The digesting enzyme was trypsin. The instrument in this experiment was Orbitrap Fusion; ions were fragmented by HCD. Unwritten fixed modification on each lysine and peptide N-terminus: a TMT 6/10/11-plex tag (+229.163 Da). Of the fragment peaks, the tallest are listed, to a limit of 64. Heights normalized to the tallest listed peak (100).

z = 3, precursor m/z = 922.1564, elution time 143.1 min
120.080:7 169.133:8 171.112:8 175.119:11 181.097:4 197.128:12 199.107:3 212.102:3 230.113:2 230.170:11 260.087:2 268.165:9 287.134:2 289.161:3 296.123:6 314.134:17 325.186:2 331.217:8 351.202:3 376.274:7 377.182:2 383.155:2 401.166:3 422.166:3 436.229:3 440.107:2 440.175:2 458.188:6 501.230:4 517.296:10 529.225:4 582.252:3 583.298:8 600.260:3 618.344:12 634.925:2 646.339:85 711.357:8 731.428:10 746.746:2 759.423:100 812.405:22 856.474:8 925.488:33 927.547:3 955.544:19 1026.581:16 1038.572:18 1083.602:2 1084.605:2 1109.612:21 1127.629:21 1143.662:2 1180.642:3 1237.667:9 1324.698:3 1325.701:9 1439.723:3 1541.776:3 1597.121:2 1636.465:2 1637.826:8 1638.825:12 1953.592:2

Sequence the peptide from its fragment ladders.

The neutral mass of the precursor (m/z 922.1564, 3+) is 2763.447 Da.

y series, C-terminal end first, starting from the mass of water plus a proton (19.018):
y1 175.119: +156.101 = R
y2 289.161: +114.042 = N
y3 436.229: +147.068 = F
y4 583.298: +147.069 = F
y5 711.357: +128.059 = Q
y6 812.405: +101.048 = T
y7 925.488: +113.083 = L/I
y8 1038.572: +113.084 = L/I
y9 1109.612: +71.040 = A
y10 1180.642: +71.030 = A
y11 1237.667: +57.025 = G
y12 1324.698: +87.031 = S
y13 1439.723: +115.025 = D
y15 1637.826: +198.103 = a gap that could be P + T
Spacing between the final y ion and MH+: 1126.63 = residues left unassigned

Here is the b series, read from the N-terminus and starting from a proton (1.007):
b1 331.217: +330.210 = T with the terminal +229.16
b2 517.296: +186.079 = W
b3 646.339: +129.043 = E
b4 759.423: +113.084 = L/I
b5 856.474: +97.051 = P
b6 955.544: +99.070 = V
b7 1026.581: +71.037 = A
b8 1127.629: +101.048 = T

What the steps support is TWELPVAT{198.103}DSGAALLTQFFNR; they leave the rest open. L = Leu or Ile.

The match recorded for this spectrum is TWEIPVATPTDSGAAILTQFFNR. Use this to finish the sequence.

PT accounts for the 198.103 gap (calc. 198.100).
Whole peptide: calculated 2763.443 Da, measured 2763.447.

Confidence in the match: confident, 99%
Matched peaks: y1 +R 175.119; y2 +N 289.161; y3 +F 436.229; y4 +F 583.298; y5 +Q 711.357; y6 +T 812.405; y7 +L 925.488; y8 +I 1038.572; y9 +A 1109.612; y10 +A 1180.642; y11 +G 1237.667; y12 +S 1324.698; y13 +D 1439.723; y15 +PT 1637.826; b1 +T 331.217; b2 +W 517.296; b3 +E 646.339; b4 +I 759.423; b5 +P 856.474; b6 +V 955.544; b7 +A 1026.581; b8 +T 1127.629; a3 618.344; a4 731.428; a6 927.547; internal-PV-CO 169.133; internal-VA 171.112; internal-TP-H2O 181.097; internal-PV 197.128; internal-TP 199.107; internal-TQ-H2O 212.102; internal-TQ 230.113; internal-DSG 260.087; internal-PVA 268.165; internal-SGAA 287.134; internal-PTD-H2O 296.123; internal-PTD 314.134; internal-TQF 377.182; internal-PTDS 401.166; internal-PTDSG 458.188; internal-PTDSGA 529.225; imm(F) 120.080; whole tag 230.170; y15 13C 1638.825